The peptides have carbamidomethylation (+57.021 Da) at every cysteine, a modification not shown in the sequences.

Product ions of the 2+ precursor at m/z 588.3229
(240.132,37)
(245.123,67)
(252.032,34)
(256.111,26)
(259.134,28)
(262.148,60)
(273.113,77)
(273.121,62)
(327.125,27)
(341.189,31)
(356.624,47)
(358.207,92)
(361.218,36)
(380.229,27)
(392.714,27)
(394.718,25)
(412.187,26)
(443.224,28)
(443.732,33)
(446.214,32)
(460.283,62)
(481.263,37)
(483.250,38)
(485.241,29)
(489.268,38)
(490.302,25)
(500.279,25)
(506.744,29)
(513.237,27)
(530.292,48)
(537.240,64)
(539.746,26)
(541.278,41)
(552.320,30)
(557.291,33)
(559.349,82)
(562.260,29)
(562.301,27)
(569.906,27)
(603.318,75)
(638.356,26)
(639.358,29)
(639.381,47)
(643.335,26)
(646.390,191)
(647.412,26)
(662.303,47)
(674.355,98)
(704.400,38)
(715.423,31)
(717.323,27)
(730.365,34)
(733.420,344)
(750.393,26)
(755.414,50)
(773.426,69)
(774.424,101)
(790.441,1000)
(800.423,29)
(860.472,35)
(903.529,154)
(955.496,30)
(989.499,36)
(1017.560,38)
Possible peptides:
1. TGNLGSSVVVSR | almost certain, 99%
PTMs: none | Formula: C48H86N16O18 | Error: +0.5 ppm | Explained intensity: 57% | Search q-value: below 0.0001 | From protein: Large ribosomal subunit protein eL22 (rpl22, Q09668) | Species: Schizosaccharomyces pombe | Neutral mass: 1174.631 Da | Order not fixed by the main ion series: T1-G2, S11-R12
Interpreted peaks:
262.148	y2
361.218	y3
460.283	y4
559.349	y5
646.390	y6
733.420	y7
790.441	y8
903.529	y9
1017.560	y10
273.121	b3
443.224	b5
715.423	y7-H2O
358.207	y7-H2O++
773.426	y8-NH3
500.279	y10-H2O++
513.237	b6-NH3
245.123	a3

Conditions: The sample was taken from Schizosaccharomyces pombe 927. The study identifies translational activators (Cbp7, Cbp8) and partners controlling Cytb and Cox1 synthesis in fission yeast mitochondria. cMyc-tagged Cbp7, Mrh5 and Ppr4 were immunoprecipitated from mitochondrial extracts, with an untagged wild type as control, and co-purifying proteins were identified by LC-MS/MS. Conditions of this sample: material: mitochondria; extract: anti-cMyc immunoprecipitate. The protease used was trypsin. MS instrument: timsTOF Pro.